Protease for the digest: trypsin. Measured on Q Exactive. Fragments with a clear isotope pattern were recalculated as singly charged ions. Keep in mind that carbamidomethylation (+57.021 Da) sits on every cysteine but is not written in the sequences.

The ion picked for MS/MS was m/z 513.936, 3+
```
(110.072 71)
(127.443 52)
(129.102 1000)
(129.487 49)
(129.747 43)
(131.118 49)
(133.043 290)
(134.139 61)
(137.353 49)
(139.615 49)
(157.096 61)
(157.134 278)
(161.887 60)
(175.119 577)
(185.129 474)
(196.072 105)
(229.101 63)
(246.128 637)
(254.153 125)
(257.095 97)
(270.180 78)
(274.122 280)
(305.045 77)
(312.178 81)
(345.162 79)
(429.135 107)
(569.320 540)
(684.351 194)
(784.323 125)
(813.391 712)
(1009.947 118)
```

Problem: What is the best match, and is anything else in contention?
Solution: GVIALCIEDGSIHR [near certain, 99%]

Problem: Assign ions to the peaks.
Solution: H immonium (110.072), a_2+ (129.102), C(cam) immonium (133.043), b_2+ (157.096), int. IA-CO (157.134), y_1+ (175.119), int. IA (185.129), int. LC-CO (246.128), b_3+ (270.180), int. LC (274.122), y_2+ (312.178), int. ALC (345.162), y_5+ (569.320), y_6+ (684.351), y_7+ (813.391)